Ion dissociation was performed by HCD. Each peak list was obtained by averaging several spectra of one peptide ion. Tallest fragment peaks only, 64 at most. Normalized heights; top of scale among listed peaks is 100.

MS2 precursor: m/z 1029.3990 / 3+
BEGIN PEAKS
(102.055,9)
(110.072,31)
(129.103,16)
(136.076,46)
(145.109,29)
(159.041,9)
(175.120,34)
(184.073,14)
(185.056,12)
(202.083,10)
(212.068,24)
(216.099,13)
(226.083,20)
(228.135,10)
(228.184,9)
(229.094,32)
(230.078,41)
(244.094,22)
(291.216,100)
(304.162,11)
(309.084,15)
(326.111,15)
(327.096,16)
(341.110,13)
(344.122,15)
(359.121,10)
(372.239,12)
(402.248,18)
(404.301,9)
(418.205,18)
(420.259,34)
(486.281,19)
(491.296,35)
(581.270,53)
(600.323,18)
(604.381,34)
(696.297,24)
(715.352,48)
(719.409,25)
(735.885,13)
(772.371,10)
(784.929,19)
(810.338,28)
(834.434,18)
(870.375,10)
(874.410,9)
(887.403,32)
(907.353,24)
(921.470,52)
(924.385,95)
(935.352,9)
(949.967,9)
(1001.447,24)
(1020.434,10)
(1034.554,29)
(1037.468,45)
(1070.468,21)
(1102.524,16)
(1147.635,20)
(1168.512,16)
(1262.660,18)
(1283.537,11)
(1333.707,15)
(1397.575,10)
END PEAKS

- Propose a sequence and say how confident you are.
  [iTRAQ4plex]-LNNNDGDNS[Phospho]YDNENDMINNDYNER (90%); alternatively [iTRAQ4plex]-LNNNDGDNSY[Phospho]DNENDMINNDYNER (10%)
The peaks do not settle the modification site.

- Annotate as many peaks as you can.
  y1 at 175.12, y2 at 304.16, y3 at 418.21, y4 at 581.27, y5 at 696.30, y6 at 810.34, y7 at 924.39, y8 at 1037.47, y9 at 1168.51, y10 at 1283.54, y11 at 1397.58, b2 at 372.24, b3 at 486.28, b4 at 600.32, b5 at 715.35, b6 at 772.37, b7 at 887.40, b8 at 1001.45, y7-NH3 at 907.35, y8-NH3 at 1020.43, b7-NH3 at 870.38, b9-H3PO4 at 1070.47, int ND-CO at 202.08, int NE-CO at 216.10, int NE-H2O at 226.08, int IN at 228.14, int NN at 229.09, int ND at 230.08, int NE at 244.09, int DNE-H2O at 341.11, int NND at 344.12, int DNE at 359.12, immonium E at 102.06, immonium Y at 136.08, cleaved tag at 145.11

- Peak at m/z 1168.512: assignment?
  At m/z 1168.512 the ion is y9, which denotes the last 9 residues (MINNDYNER), charge 1+.

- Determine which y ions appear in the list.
  y1, y2, y3, y4, y5, y6, y7, y8, y9, y10 and y11.

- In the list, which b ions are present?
  b2, b3, b4, b5, b6, b7 and b8.